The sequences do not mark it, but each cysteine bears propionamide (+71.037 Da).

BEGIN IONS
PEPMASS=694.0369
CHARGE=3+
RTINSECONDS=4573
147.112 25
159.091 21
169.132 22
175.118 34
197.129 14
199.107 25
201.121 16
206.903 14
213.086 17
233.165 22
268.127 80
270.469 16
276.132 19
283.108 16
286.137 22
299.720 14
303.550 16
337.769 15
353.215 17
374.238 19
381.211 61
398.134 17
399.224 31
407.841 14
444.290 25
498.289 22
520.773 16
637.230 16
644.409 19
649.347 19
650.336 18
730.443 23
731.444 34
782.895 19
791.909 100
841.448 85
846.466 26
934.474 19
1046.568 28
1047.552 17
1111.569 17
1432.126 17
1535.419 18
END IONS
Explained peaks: y1 +R = 175.118, y4 +GVL = 444.290, y6 +SL = 644.409, y7 +S = 731.444, y8 +D = 846.466, y10 +SI = 1046.568, y13++ +GGH = 649.347, y16++ +GVE = 791.909, y17++ +V = 841.448, b2 +(fo)-VA = 199.107, b3 +S = 286.137, b4 +L = 399.224, b5 +V = 498.289, y16-H2O++ = 782.895, b3-H2O = 268.127, b4-H2O = 381.211
Shortlist:
1) (fo)-VASLVGVEGGHSIDSSLGVLR: probable, 90%
PTMs: formylation on the N-terminus; Molecular formula: C89H150N26O31; Precursor error: -3.4 ppm; Share of listed intensity explained: 57%; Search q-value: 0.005; Residues whose order the peaks leave open: V1-A2, G6-E8, G9-H11, S12-I13, S16-L17, G18-L20

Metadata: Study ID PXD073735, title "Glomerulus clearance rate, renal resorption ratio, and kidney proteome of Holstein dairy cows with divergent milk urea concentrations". The sample derives from Bos taurus. Sample conditions: strain: German Holstein; material: kidney cortex and medulla; medium: total mixed ration, 15% crude protein. The peptides result from digestion with trypsin. MS used: Q Exactive HF.